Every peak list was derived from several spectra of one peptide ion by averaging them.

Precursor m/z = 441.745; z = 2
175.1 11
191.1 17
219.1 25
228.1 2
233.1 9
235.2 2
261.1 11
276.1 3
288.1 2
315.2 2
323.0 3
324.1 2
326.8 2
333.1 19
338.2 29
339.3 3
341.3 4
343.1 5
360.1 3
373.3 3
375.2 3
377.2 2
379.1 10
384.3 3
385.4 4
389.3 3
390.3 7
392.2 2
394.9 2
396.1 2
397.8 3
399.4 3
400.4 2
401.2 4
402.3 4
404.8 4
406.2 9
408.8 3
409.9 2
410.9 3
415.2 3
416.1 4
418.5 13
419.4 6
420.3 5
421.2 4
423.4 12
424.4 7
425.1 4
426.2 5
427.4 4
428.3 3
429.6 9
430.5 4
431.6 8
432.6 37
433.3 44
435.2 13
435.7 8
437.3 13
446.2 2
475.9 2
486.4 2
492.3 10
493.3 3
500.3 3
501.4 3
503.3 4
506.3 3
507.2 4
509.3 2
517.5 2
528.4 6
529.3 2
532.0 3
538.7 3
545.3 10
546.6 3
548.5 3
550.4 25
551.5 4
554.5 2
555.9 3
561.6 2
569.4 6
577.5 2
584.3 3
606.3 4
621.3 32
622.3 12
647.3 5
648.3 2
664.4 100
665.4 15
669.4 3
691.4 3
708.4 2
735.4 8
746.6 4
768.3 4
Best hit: FANLVYR (firm)
Molecular formula: C42H63N11O10
Theoretical neutral mass: 881.4759 Da
Intensity explained: 44%
Bond coverage: 6 of 6
Protein: Nucleoporin nup107 (nup107, Q10331)
Position in protein: 603-609
Species: Schizosaccharomyces pombe
Residues whose order the peaks leave open: none
Marked peaks:
m/z 175.1: y1
m/z 338.2: y2
m/z 437.3: y3
m/z 550.4: y4
m/z 664.4: y5
m/z 735.4: y6
m/z 219.1: b2
m/z 333.1: b3
m/z 446.2: b4
m/z 545.3: b5
m/z 708.4: b6
m/z 647.3: y5-NH3
m/z 315.2: b3-H2O
m/z 191.1: a2
m/z 432.6: parent-H2O^2
m/z 551.5: y4 13C
m/z 648.3: y5-NH3 13C
m/z 665.4: y5 13C

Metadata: Taxon: Schizosaccharomyces pombe. Fragmentation method: CID. Fragment m/z values are accurate only to about 0.5.